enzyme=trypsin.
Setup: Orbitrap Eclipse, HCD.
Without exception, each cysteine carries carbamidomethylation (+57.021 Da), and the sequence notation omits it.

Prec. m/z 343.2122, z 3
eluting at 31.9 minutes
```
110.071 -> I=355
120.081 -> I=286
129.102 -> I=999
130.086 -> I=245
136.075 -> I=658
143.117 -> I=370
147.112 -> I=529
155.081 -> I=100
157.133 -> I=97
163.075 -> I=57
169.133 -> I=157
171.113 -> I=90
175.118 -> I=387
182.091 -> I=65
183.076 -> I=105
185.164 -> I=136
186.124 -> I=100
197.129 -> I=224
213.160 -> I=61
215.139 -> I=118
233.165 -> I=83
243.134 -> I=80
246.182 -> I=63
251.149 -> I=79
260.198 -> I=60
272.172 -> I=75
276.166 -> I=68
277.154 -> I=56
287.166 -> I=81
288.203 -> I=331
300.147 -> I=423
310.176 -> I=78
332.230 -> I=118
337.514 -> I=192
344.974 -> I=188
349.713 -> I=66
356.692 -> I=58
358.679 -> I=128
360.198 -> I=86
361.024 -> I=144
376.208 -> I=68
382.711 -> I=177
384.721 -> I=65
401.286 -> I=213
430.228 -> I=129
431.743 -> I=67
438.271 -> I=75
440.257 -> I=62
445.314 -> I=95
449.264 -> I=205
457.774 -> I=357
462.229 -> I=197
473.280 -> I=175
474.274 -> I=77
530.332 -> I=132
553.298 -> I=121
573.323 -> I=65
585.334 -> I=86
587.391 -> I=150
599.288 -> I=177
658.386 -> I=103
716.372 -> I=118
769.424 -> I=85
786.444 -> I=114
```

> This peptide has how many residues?
It contains 8 residues.

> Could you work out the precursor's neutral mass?
Mass (neutral) 1026.615 Da, computed as (m/z − 1.00728) × 3.

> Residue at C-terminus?
Arginine (R)

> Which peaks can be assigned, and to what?
175.118 -> y1 +R; 288.203 -> y2 +L; 401.286 -> y3 +L; 530.332 -> y4 +E; 658.386 -> y5 +Q; 786.444 -> y6 +Q; 457.774 -> y7++ +K; 769.424 -> y6-NH3; 384.721 -> y6-H2O++; 449.264 -> y7-NH3++

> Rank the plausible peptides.
LKQQELLR 0.99